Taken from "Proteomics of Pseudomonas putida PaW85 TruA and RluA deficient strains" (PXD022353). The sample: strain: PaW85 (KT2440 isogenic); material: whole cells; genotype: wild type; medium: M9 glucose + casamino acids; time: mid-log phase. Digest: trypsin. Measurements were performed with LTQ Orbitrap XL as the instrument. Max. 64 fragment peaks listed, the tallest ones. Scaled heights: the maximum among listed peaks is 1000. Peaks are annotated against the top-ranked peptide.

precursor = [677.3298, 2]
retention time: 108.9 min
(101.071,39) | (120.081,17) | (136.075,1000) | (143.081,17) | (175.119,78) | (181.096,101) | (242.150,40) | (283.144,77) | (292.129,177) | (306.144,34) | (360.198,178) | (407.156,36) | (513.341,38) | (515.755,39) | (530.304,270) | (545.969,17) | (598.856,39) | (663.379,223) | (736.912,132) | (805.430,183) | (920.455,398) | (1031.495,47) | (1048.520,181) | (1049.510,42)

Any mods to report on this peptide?
Modifications to report: none.

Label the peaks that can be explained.
175.119 = y1; 360.198 = y3; 530.304 = y5; 805.430 = y7; 920.455 = y8; 1048.520 = y9; 143.081 = b2; 306.144 = b3; 1031.495 = y9-NH3; 515.755 = y9-H2O 2+; 292.129 = int. YQ; 407.156 = int. YQD; 101.071 = imm. Q; 120.081 = imm. F; 136.075 = imm. Y

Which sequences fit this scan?
AAYQDQFGLGQR
Certainty: 99%
Competing matches: nothing close

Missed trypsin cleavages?
The peptide contains none.